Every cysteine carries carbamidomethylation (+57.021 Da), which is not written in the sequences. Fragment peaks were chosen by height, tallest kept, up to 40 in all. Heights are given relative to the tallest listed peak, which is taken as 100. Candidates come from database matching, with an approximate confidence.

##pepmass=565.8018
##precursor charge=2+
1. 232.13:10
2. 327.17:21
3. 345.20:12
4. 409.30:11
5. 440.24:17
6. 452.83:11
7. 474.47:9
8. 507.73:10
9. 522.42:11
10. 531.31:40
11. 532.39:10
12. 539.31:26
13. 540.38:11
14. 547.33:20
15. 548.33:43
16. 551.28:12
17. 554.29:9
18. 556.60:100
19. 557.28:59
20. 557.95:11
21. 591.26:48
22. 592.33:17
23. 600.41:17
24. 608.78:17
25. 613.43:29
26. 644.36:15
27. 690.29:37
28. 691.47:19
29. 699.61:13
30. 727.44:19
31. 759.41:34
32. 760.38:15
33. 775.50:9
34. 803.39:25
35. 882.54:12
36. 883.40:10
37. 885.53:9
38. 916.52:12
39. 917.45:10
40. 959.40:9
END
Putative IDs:
1. GNSLDIWLGR - 95%
Modified residues: none
Elemental formula: C50H79N15O15
Calculated mass: 1129.5880 Da
Error: +0.9 ppm
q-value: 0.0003
Organism: Ceratopteris richardii
Measured neutral mass: 1129.589 Da
Residues whose order the peaks leave open: G1-N2, S3-L4, G9-R10
Assigned peaks: 232.13 (y2), 327.17 (y3-H2O), 345.20 (y3), 531.31 (y4), 532.39 (y4 isotope), 556.60 (p-H2O++), 600.41 (b6), 644.36 (y5), 759.41 (y6), 760.38 (y6 isotope), 959.40 (y8)

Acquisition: organism=Ceratopteris richardii. Experimental condition: run type: fraction series; material: frond extract; extract: native extract, size exclusion chromatography. Protein cleavage by trypsin. The instrument in this experiment was Orbitrap Fusion. Expect fragment mass errors of up to 0.5 m/z.